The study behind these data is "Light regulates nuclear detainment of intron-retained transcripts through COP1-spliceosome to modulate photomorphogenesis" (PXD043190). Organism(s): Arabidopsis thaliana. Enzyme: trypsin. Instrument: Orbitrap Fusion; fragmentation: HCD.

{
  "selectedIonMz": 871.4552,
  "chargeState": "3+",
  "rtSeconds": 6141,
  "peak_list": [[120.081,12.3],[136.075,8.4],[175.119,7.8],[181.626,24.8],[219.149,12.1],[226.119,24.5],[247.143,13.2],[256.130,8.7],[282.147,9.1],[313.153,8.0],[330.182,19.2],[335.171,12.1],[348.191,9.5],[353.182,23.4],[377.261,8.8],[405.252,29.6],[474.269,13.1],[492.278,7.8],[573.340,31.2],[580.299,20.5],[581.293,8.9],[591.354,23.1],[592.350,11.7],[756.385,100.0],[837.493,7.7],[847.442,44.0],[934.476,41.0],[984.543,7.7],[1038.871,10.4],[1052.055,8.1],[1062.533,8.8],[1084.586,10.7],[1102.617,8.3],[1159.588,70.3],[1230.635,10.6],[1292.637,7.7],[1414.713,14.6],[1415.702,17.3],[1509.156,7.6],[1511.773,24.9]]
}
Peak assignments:
| m/z | ion |
|---|---|
| 175.119 | y1 +R |
| 847.442 | y8 |
| 934.476 | y9 +S |
| 1062.533 | y10 +Q |
| 1159.588 | y11 +P |
| 580.299 | y11++ |
| 1230.635 | y12 +A |
| 1414.713 | y14 +PS |
| 1511.773 | y15 +P |
| 756.385 | y15++ |
| 247.143 | b2 +FV |
| 348.191 | b3 +T |
| 330.182 | b3-H2O |
| 219.149 | a2 |
| 226.119 | int. PQ |
| 256.130 | int. PSA |
| 282.147 | int. PPS |
| 313.153 | int. PQS |
| 353.182 | int. PPSA |
| 405.252 | int. PPPL |
| 591.354 | int. PPPLSV |
| 120.081 | Imm-F |
| 136.075 | Imm-Y |
Plausible peptides:
#1 FVTYPPPLSVPPSAPQSPNFSGGLR 90%
Mods: none
Formula: C122H182N30O34
Calculated mass: 2611.3435 Da
Precursor error: +0.1 ppm
Bond coverage: 10 of 24
Measured neutral mass: 2611.344 Da
Order not shown by the fragments: F1-V2, Y4-V10, P12-S13, P18-L24